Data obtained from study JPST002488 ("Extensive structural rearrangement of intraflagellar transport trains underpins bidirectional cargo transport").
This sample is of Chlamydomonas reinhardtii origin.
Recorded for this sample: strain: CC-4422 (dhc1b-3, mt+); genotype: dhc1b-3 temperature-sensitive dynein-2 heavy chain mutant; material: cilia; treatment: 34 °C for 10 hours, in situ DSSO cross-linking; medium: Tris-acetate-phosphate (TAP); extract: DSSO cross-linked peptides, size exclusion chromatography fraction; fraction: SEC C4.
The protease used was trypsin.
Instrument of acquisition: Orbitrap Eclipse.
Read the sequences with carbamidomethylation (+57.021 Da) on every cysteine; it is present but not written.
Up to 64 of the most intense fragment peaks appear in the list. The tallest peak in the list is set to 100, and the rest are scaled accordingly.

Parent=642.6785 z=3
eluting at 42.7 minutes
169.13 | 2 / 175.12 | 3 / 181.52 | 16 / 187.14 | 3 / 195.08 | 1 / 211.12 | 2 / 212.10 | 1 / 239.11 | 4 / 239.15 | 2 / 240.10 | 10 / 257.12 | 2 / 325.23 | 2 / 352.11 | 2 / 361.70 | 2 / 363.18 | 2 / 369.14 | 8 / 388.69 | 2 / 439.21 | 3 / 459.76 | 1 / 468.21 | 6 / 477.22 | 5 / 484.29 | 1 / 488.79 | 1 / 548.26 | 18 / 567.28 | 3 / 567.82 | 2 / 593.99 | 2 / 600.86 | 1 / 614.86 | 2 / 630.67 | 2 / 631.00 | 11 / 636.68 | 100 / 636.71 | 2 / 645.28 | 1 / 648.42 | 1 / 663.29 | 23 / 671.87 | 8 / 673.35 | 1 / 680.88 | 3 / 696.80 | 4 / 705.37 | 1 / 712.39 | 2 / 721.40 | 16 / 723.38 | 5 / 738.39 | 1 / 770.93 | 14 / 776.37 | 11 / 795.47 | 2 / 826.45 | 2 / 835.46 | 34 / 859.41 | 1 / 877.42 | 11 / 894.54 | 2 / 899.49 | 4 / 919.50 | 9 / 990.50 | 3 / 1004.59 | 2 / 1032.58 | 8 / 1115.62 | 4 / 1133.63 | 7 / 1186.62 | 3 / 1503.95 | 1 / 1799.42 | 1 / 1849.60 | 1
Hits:
1. QQEVVRPVLTLDANGMR, confident
Calculated monoisotopic mass: 1925.0153 Da | Matched intensity: 81% | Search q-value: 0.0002 | Organism: Chlamydomonas reinhardtii | Precursor neutral mass: 1925.014 Da
Ions assigned:
| m/z | ion |
|---|---|
| 175.12 | y1 |
| 239.11 | y4^2+ |
| 240.10 | b2-NH3 |
| 257.12 | b2 |
| 361.70 | b6-H2O^2+ |
| 363.18 | y3 |
| 369.14 | b3-NH3 |
| 388.69 | y7^2+ |
| 439.21 | y8^2+ |
| 459.76 | b8-H2O^2+ |
| 468.21 | b4-NH3 |
| 477.22 | y4 |
| 484.29 | EVVR internal |
| 548.26 | y5 |
| 567.28 | b5-NH3 |
| 636.68 | p-H2O^3+ |
| 645.28 | y6-H2O |
| 663.29 | y6 |
| 671.87 | y12^2+ |
| 680.88 | b12-H2O^2+ |
| 712.39 | y13-H2O^2+ |
| 721.40 | y13^2+ |
| 723.38 | b6-NH3 |
| 770.93 | y14^2+ |
| 776.37 | y7 |
| 826.45 | y15-H2O^2+ |
| 835.46 | y15^2+ |
| 859.41 | y8-H2O |
| 877.42 | y8 |
| 899.49 | y16^2+ |
| 919.50 | b8-NH3 |
| 990.50 | y9 |
| 1032.58 | b9-NH3 |
| 1133.63 | b10-NH3 |
| 1186.62 | y11 |